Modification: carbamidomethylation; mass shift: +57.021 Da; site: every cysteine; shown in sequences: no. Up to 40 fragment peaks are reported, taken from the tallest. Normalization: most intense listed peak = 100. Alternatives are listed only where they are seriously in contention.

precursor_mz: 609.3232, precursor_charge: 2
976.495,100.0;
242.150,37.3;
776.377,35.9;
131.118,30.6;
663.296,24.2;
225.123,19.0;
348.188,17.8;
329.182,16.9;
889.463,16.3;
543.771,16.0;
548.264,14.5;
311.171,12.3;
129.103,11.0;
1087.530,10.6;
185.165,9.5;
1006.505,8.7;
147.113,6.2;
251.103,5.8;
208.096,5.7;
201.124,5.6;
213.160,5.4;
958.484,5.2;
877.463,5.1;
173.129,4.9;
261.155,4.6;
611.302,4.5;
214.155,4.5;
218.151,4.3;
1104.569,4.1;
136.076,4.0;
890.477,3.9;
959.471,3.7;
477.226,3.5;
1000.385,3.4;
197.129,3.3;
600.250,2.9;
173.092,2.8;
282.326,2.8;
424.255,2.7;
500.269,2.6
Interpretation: IQSIIDAESNK
Reliability: 99%
Modified residues: none
Chemical formula: C51H88N14O20
Calculated monoisotopic mass: 1216.6299 Da
Explained intensity: 77%
Source protein: K Homology domain-containing protein (RvY_11033-1, A0A1D1VJ67)
Position in protein: 1110-1120
Precursor neutral mass: 1216.632 Da
Marked peaks:
- y1, 147.11
- y2, 261.16
- y3, 348.19
- y4, 477.23
- y5, 548.26
- y6, 663.30
- y7, 776.38
- y8, 889.46
- y9, 976.50
- b2, 242.15
- b3, 329.18
- y1-H2O, 129.10
- y9-H2O, 958.48
- y9-NH3, 959.47
- y10-NH3, 1087.53
- y10-H2O 2+, 543.77
- b2-NH3, 225.12
- b3-H2O, 311.17
- b4-H2O, 424.26
- a2, 214.16
- internal SI-CO, 173.13
- internal SI, 201.12

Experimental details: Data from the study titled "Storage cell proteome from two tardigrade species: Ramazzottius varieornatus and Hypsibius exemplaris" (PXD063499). Organisms in this study: Ramazzottius varieornatus and Hypsibius exemplaris. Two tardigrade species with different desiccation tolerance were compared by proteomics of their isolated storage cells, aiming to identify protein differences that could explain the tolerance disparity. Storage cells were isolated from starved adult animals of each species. Experimental condition: material: storage cells; treatment: starved 48 h. The sample was digested using trypsin. Fragmentation: HCD; instrument: Orbitrap Exploris 480.